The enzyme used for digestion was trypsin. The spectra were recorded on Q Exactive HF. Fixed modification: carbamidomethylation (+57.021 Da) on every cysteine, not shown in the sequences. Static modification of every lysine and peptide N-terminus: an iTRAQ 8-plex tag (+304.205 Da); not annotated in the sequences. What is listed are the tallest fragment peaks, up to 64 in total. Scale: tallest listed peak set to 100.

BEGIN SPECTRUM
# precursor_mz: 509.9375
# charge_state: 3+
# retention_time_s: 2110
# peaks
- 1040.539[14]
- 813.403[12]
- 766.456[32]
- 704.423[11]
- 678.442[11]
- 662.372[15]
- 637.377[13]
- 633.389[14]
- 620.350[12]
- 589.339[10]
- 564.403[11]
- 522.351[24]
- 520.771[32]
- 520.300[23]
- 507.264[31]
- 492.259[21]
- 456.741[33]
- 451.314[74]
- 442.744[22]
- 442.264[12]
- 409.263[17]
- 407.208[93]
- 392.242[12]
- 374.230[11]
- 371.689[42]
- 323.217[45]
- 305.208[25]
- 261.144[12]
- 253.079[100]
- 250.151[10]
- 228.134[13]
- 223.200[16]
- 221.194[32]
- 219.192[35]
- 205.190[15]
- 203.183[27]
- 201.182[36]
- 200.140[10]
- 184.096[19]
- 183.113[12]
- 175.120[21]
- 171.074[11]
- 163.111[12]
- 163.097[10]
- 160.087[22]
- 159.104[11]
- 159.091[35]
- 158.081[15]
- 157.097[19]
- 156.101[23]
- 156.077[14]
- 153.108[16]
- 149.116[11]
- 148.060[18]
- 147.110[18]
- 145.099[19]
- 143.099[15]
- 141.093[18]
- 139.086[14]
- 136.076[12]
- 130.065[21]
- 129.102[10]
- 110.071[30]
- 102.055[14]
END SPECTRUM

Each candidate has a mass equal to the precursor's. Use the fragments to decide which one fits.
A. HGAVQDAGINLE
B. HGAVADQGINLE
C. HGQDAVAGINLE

C, sequence HGQDAVAGINLE.

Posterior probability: 0.99
Peak identities: y1 = 148.060, y2 = 261.144, b1 = 442.264, b2^2 = 250.151, b4^2 = 371.689, b5 = 813.403, b5^2 = 407.208, b6^2 = 456.741, b7^2 = 492.259, b8 = 1040.539, b8^2 = 520.771, internal VAG = 228.134, immonium E = 102.055, immonium H = 110.071, cleaved tag = 305.208